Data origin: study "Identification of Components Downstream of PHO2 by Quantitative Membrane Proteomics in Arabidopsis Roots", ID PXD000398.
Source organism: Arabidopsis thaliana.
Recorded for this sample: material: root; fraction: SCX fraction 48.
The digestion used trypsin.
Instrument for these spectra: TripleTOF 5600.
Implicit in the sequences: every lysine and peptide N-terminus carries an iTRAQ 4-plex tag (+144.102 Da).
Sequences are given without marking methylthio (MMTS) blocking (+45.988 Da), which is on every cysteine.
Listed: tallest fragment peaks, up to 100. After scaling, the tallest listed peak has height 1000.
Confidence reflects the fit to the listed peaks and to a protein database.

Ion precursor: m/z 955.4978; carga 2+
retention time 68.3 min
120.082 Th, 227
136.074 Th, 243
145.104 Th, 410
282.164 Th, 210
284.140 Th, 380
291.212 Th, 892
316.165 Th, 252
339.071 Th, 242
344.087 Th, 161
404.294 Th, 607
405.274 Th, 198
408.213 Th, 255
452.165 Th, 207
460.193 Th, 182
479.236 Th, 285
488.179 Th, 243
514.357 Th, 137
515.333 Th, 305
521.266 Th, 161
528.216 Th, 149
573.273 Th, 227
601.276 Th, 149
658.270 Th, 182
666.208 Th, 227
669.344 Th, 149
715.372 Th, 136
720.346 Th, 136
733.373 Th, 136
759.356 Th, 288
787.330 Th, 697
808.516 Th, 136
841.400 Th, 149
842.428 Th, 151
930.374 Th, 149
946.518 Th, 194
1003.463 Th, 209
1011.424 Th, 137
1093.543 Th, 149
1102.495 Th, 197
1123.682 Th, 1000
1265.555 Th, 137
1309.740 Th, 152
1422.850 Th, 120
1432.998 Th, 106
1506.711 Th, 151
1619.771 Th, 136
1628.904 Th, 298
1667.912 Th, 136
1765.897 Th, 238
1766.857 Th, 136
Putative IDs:
- HGCLGEPFAYLQIK (0.99)
PTMs: only the fixed ones
Elemental formula: C82[13C]6H136N20[15N]2O21S2
Bonds covered: 8 of 13
Organism: Arabidopsis thaliana
Precursor neutral mass: 1908.981 Da
Order not shown by the fragments: G2-C3, G5-E6, P7-A9, L11-Q12
Fragment matches:
  120.082 imm F
  136.074 imm Y
  282.164 b1+
  291.212 y1+
  316.165 int. PFA
  404.294 y2+
  460.193 a3+
  488.179 b3+
  515.333 y3-NH3+
  573.273 a4+
  601.276 b4+
  787.330 b6+
  808.516 y5+
  1102.495 b9+
  1123.682 y8+
  1265.555 b10+
  1309.740 y10+
  1506.711 b12+
  1619.771 b13+